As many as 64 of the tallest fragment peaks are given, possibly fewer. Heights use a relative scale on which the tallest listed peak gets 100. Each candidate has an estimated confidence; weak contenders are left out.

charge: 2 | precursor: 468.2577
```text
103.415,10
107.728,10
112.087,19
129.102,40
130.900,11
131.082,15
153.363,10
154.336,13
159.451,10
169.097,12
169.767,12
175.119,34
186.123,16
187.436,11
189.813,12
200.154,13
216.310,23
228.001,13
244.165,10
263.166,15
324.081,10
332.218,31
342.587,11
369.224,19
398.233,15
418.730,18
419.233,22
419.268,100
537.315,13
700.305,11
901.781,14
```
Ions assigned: no assignments
Leading candidate: no peptide assigned
Measured neutral mass: 934.501 Da

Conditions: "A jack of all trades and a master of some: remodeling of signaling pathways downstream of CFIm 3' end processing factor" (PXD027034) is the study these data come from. The material is from Homo sapiens. Sample details: material: cultured cells (cell line). Note that the instrument was Q Exactive HF.